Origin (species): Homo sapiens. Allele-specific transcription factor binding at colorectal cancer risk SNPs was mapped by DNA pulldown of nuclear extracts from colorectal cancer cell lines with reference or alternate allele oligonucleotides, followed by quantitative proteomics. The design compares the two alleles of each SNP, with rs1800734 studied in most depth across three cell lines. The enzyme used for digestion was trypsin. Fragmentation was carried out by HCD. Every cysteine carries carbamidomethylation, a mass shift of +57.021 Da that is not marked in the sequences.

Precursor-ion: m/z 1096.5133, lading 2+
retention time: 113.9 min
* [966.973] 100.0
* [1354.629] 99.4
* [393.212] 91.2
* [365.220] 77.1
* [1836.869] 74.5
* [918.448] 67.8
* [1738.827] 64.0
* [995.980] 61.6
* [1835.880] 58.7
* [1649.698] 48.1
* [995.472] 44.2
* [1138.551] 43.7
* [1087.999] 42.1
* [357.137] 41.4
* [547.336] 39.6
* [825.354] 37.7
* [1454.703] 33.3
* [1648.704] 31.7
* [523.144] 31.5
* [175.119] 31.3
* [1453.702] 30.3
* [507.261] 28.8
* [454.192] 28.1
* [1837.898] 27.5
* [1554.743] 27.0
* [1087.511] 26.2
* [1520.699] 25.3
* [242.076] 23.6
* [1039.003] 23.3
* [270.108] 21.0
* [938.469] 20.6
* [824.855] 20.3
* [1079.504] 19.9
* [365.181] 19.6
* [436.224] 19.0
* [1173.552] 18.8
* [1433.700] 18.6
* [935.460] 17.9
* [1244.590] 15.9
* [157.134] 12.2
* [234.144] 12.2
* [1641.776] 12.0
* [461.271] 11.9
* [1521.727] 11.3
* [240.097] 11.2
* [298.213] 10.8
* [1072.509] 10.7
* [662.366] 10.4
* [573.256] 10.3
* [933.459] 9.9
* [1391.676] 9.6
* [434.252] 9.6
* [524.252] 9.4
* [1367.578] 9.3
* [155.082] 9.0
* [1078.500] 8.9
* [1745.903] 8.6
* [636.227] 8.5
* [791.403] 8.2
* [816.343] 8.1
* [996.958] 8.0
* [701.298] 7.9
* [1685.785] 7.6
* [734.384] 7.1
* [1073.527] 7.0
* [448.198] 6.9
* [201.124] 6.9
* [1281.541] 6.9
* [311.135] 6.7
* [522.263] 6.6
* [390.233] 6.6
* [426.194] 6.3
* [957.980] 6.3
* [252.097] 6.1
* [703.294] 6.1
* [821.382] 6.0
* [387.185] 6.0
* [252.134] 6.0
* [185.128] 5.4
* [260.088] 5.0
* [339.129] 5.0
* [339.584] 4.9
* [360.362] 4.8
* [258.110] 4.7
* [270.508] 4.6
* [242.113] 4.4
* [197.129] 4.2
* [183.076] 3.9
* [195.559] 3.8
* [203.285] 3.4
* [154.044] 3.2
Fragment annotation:
ion	m/z
int GP	155.082
y(1)	175.119
int TV	201.124
b(3)-H2O	242.076
int SGP	242.113
int GPP	252.134
b(3)	260.088
b(4)-H2O	339.129
b(4)	357.137
int VSEA	387.185
a(5)	426.194
y(3)	434.252
b(5)	454.192
y(4)	547.336
y(5)	662.366
y(6)	791.403
y(14) 2+	821.382
y(16) 2+	918.448
y(7)	938.469
y(17)-H2O 2+	957.980
y(17) 2+	966.973
y(18) 2+	995.472
y(18) 2+ isotope	995.980
y(19) 2+	1039.003
parent-H2O 2+	1087.511
parent-NH3 2+	1087.999
y(9)	1138.551
y(11)	1354.629
y(12)	1453.702
y(12) isotope	1454.703
y(13)	1554.743
y(14)	1641.776
y(15)	1738.827
y(16)	1835.880
y(16) isotope	1836.869
Best candidate: DSGPPPSTVSEAEFEDIMKR
Reliability: near certain, 99%
Alternative assignments: nothing close
Explained intensity: 56%
Bond coverage: 16 of 19
Protein match: Cleavage and polyadenylation specificity factor subunit 7 (CPSF7, Q8N684)
Protein positions: 324-343